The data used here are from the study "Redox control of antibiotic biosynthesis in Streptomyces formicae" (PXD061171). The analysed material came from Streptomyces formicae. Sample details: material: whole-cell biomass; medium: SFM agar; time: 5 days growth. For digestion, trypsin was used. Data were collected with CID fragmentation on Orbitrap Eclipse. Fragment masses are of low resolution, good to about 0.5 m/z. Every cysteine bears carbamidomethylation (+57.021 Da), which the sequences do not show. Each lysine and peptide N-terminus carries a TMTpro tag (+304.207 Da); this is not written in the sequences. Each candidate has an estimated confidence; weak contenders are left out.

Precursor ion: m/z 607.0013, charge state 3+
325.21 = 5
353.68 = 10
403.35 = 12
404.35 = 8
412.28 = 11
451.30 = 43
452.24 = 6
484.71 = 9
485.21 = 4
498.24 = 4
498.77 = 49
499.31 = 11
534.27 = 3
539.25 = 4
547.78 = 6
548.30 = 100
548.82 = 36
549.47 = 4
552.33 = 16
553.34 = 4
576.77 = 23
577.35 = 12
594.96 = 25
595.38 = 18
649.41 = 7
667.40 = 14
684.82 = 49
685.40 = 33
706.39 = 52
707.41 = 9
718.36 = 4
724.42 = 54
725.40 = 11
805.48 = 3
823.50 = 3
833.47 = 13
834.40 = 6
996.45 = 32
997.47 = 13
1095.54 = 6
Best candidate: VWGADYVGDTK 0.99
PTMs: only the fixed ones; Molecular formula: C71[13C]14H129N15[15N]4O24; Error: +0.6 ppm; Bond coverage: 7 of 10
Fragment matches: y5-H2O++ = 403.35, y5++ = 412.28, y1 = 451.30, y1 isotope = 452.24, y6-H2O++ = 484.71, b6++ = 498.77, y2-H2O = 534.27, b7-H2O++ = 539.25, b7++ = 548.30, y2 = 552.33, y2 isotope = 553.34, b8++ = 576.77, y3-H2O = 649.41, y3 = 667.40, b10++ = 684.82, y4-H2O = 706.39, b4 = 718.36, y4 = 724.42, y4 isotope = 725.40, y5 = 823.50, b5 = 833.47, b5 isotope = 834.40, b6 = 996.45, b6 isotope = 997.47, b7 = 1095.54